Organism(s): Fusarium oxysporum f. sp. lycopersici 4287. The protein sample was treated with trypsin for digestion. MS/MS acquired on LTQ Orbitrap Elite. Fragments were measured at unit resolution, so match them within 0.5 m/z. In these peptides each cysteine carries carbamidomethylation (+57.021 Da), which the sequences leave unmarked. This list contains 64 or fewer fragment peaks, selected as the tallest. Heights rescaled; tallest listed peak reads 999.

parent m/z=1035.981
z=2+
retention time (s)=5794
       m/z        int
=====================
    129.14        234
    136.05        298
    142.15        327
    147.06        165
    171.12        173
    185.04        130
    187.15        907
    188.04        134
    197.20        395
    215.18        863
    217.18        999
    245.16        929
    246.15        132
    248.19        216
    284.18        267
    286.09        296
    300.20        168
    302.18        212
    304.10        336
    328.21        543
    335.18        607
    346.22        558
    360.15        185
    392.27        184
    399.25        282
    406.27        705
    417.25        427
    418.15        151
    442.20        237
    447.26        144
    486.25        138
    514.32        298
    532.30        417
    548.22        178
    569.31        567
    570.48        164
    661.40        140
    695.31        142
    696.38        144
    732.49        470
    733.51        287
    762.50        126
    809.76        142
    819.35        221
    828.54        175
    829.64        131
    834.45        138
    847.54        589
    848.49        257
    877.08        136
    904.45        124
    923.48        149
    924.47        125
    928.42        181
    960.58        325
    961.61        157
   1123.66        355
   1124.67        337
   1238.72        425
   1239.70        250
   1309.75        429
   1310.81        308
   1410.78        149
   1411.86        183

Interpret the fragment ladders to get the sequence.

Neutral precursor mass: 2069.947 Da, from m/z 1035.981 at charge 2+.

Here is the y series, read from the C-terminus and starting from water plus a proton (19.018):
y1 147.06: +128.04 = K/Q
y2 248.19: +101.13 = T
y3 335.18: +86.99 = S
y4 406.27: +71.09 = A
y5 569.31: +163.04 = Y
y6 732.49: +163.18 = Y
y7 847.54: +115.05 = D
y8 960.58: +113.04 = L/I
y9 1123.66: +163.08 = Y
y10 1238.72: +115.06 = D
y11 1309.75: +71.03 = A
y12 1410.78: +101.03 = T
Delta mass, final y ion to intact peptide (MH+): 660.17 = a stretch that the mass alone does not identify

The b ions, taken from the N-terminus, build up from a proton (1.007):
b2 215.18: +214.17 = possibly D + V, or L/I + T (order not shown)
b3 302.18: +87.00 = S
b4 417.25: +115.07 = D
b5 514.32: +97.07 = P
b6 661.40: +147.08 = F
b7 762.50: +101.10 = T

These steps get as far as {214.17}SDPFTADYLDYYAST(K/Q), leaving the gaps open. Mass does not tell L from I, so L stands for either.

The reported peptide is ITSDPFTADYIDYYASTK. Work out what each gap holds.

IT accounts for the 214.17 gap (calc. 214.132).
Its calculated mass is 2069.947 Da, and the precursor gives 2069.947.

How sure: 0.99
Fragment ions: 147.06 -> y1, 248.19 -> y2, 335.18 -> y3, 406.27 -> y4, 569.31 -> y5, 732.49 -> y6, 847.54 -> y7, 960.58 -> y8, 1123.66 -> y9, 1238.72 -> y10, 1309.75 -> y11, 1410.78 -> y12, 215.18 -> b2, 302.18 -> b3, 417.25 -> b4, 514.32 -> b5, 661.40 -> b6, 762.50 -> b7, 129.14 -> y1-H2O, 197.20 -> b2-H2O, 284.18 -> b3-H2O, 399.25 -> b4-H2O, 187.15 -> a2, 486.25 -> a5, 136.05 -> imm. Y, 418.15 -> b4 13C, 570.48 -> y5 13C, 733.51 -> y6 13C, 848.49 -> y7 13C, 961.61 -> y8 13C, 1239.70 -> y10 13C, 1310.81 -> y11 13C